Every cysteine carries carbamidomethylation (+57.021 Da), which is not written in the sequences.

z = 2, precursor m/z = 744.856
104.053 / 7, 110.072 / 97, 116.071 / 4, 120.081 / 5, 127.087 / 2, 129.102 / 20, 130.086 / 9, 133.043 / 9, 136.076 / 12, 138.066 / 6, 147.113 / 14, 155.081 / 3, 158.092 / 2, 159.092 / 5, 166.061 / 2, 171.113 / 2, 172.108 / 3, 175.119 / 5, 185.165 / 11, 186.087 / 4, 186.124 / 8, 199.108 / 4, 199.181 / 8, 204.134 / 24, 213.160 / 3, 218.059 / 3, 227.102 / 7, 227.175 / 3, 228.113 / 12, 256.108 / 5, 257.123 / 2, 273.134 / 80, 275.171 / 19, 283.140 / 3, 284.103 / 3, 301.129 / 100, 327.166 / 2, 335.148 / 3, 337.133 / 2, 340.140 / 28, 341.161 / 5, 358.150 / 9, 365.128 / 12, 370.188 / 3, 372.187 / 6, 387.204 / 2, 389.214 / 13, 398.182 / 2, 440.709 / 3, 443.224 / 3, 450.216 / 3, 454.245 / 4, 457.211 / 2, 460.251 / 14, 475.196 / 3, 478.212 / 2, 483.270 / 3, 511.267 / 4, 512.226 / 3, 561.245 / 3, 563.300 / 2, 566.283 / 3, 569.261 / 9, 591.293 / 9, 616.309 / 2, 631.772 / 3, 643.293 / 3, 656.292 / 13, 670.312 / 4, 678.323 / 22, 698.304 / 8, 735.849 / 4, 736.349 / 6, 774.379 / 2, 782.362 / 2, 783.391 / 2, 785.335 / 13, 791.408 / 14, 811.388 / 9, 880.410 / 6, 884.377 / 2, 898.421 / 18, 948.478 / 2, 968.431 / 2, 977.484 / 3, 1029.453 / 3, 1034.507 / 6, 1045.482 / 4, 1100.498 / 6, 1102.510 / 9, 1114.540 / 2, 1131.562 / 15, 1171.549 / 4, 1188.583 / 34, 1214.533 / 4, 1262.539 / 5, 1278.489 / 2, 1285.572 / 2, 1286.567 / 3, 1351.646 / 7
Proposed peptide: HYGPGWLSMANAGK
Posterior probability: 99%
Explained intensity: 77% | Bond coverage: 13 of 13 | From protein: Peptidyl-prolyl cis-trans isomerase (ppib, A0A8P4KK39) | Protein positions: 132-145 | Measured neutral mass: 1487.697 Da
Ion assignments: 104.05 is immonium M | 110.07 is immonium H | 127.09 is internal GP-CO | 129.10 is y_1-H2O | 130.09 is y_1-NH3 | 136.08 is immonium Y | 147.11 is y_1 | 155.08 is internal GP | 158.09 is internal AN-CO | 159.09 is immonium W | 186.09 is internal AN | 186.12 is y_2-H2O | 204.13 is y_2 | 257.12 is internal ANA | 273.13 is a_2 | 275.17 is y_3 | 301.13 is b_2 | 340.14 is b_3-H2O | 341.16 is internal PGW | 358.15 is b_3 | 372.19 is y_4-NH3 | 387.20 is y_8-H2O^2 | 389.21 is y_4 | 398.18 is internal GPGW | 440.71 is b_8-H2O^2 | 443.22 is y_5-NH3 | 454.25 is internal PGWL | 460.25 is y_5 | 512.23 is b_5 | 566.28 is y_11^2 | 591.29 is y_6 | 643.29 is b_12^2 | 670.31 is a_6 | 678.32 is y_7 | 698.30 is b_6 | 735.85 is p-H2O^2 | 736.35 is p-NH3^2 | 774.38 is y_8-NH3 | 783.39 is a_7 | 791.41 is y_8 | 811.39 is b_7 | 880.41 is b_8-H2O | 898.42 is b_8 | 977.48 is y_9 | 1029.45 is b_9 | 1034.51 is y_10 | 1100.50 is b_10 | 1114.54 is y_11-NH3 | 1131.56 is y_11 | 1171.55 is y_12-NH3 | 1188.58 is y_12 | 1214.53 is b_11 | 1285.57 is b_12 | 1286.57 is b_12 13C | 1351.65 is y_13

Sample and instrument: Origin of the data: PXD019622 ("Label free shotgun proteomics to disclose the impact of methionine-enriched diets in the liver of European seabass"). The sample was obtained from Dicentrarchus labrax. Sample details: material: liver; time: 85 days of feeding. Digestion enzyme: trypsin. Source instrument: Q Exactive.